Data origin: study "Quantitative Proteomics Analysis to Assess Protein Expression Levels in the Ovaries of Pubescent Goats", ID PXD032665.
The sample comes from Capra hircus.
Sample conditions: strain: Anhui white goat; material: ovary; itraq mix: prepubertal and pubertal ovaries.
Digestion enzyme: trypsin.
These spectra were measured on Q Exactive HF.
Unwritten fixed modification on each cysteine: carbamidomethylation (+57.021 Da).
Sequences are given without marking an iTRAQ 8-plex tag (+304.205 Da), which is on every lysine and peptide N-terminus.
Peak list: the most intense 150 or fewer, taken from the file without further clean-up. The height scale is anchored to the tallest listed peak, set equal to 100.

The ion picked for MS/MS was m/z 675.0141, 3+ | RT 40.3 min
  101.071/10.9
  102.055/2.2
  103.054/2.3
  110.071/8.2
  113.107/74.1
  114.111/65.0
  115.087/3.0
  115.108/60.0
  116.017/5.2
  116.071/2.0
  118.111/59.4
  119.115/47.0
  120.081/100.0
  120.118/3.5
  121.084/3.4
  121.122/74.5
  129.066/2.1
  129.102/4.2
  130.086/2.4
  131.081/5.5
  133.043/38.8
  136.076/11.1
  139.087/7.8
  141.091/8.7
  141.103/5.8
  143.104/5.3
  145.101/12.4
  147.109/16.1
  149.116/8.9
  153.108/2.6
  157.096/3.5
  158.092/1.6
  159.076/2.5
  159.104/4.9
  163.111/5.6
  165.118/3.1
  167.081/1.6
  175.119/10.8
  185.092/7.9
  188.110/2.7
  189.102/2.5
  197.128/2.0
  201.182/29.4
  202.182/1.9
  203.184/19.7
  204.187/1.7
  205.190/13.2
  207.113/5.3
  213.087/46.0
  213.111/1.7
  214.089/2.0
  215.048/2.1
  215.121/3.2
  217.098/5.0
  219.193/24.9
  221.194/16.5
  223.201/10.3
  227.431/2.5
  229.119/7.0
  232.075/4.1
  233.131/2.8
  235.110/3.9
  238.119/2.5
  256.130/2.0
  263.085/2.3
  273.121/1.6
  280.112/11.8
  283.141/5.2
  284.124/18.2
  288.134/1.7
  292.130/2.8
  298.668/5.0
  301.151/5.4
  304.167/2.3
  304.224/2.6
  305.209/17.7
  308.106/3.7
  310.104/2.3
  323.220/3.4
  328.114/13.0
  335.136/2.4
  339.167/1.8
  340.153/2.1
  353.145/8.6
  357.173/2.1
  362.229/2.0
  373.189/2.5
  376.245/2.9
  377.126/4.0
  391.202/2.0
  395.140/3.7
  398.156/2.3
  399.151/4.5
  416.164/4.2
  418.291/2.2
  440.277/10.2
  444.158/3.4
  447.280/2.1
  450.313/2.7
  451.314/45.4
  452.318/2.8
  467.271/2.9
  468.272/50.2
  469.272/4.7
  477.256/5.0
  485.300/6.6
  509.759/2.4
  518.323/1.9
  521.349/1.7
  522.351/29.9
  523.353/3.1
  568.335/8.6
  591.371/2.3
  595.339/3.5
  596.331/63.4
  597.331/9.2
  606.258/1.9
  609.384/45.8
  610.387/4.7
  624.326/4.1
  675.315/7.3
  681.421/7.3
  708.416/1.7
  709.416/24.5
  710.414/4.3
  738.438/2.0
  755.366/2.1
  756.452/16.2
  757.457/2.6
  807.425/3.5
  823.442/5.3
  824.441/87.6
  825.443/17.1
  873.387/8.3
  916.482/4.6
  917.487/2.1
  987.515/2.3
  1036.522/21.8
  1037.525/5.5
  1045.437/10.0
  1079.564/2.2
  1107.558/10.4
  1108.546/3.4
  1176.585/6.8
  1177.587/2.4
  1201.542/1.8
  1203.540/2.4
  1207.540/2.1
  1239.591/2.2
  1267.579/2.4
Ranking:
1. YQIDPDACFSAK, 99%
Mods: only the fixed ones | Theoretical neutral mass: 2022.0342 Da | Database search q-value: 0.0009 | Observed mass: 2022.020 Da
Peak annotations:
ion	m/z
b4	824.441
reporter ion	121.122
reporter ion	113.107
reporter ion	114.111
b2	596.331
reporter ion	115.108
reporter ion	118.111
b1	468.272
reporter ion	119.115
internal-DP	213.087
y3	609.384
y1	451.314
immonium C(cam)	133.043
y2	522.351
b3	709.416
b6	1036.522
internal-PDA	284.124
tag ion	305.209
b4 isotope	825.443
y4	756.452
internal-DPD	328.114
internal-CF-CO	280.112
immonium Y	136.076
immonium Q	101.071
b7	1107.558
a1	440.277
b2 isotope	597.331
a2	568.335
internal-DP-CO	185.092
a3	681.421
internal-ID	229.119
internal-SA-CO	131.081
b6 isotope	1037.525
y3 isotope	610.387
b1 isotope	469.272
y5	916.482
internal-DPDA	399.151
b3 isotope	710.414
internal-AC	232.075
internal-CF	308.106
reporter ion	120.118
b4-NH3	807.425
y2 isotope	523.353
y1 isotope	452.318
y4 isotope	757.457
internal-SA	159.076
b8	1267.579
y6	987.515
y3-H2O	591.371
a8	1239.591
a7	1079.564
y5 isotope	917.487
internal-QID	357.173
internal-DP isotope	214.089
y4-H2O	738.438